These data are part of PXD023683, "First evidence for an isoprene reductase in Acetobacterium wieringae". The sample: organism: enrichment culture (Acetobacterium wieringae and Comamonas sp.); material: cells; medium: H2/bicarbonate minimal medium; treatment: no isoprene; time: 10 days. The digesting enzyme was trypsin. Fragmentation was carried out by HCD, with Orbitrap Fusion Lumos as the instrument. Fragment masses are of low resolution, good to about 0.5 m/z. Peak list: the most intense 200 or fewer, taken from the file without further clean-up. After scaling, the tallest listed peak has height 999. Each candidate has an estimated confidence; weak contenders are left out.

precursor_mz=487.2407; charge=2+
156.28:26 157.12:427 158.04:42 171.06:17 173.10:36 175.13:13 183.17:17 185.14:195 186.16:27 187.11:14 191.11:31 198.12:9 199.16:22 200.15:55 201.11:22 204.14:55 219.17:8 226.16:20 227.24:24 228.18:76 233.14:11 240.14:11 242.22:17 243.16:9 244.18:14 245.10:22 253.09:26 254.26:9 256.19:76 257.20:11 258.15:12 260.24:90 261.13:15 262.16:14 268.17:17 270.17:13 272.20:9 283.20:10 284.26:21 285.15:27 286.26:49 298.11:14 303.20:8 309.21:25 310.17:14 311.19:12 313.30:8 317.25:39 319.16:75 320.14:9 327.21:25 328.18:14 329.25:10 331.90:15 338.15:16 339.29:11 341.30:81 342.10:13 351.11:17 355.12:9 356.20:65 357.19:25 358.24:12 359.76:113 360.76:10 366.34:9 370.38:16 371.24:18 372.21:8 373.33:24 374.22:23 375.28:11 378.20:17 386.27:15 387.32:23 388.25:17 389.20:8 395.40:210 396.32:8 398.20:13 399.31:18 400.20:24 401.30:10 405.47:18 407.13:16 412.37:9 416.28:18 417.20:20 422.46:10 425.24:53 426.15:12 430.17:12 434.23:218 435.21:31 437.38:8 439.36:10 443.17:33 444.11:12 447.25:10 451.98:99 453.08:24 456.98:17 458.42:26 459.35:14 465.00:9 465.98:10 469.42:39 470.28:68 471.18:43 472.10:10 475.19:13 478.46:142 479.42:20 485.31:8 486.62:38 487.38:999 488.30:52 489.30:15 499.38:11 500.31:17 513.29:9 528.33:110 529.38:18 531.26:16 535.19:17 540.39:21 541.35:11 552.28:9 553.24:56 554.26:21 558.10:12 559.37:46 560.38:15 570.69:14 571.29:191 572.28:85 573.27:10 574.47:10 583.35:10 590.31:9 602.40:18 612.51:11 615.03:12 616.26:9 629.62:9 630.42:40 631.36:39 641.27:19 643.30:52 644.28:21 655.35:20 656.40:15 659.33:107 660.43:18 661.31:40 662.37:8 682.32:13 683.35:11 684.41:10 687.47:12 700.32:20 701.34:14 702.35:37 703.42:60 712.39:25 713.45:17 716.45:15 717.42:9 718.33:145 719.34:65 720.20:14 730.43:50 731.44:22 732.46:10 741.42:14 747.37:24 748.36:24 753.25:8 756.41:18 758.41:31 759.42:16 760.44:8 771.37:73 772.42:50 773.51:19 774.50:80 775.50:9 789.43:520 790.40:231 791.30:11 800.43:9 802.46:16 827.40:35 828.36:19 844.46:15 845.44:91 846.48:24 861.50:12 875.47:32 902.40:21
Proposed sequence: AIAFHN(+0.98)GDK
Confidence in the match: 99%
Close rivals: n/a
Modified residues: deamidation on N6
Error: +0.4 ppm
Explained intensity: 40%
Observed mass: 972.467 Da
Annotated peaks:
157.12 → a2
185.14 → b2
228.18 → a3
256.19 → b3
286.26 → y5 2+
319.16 → y3
359.76 → y6 2+
395.40 → y7 2+
434.23 → y4
435.21 → y4 isotope
451.98 → y8 2+
478.46 → precursor-H2O 2+
540.39 → b5
553.24 → y5-H2O
571.29 → y5
572.28 → y5 isotope
655.35 → b6
700.32 → y6-H2O
712.39 → b7
718.33 → y6
719.34 → y6 isotope
771.37 → y7-H2O
789.43 → y7
790.40 → y7 isotope
827.40 → b8
828.36 → b8 isotope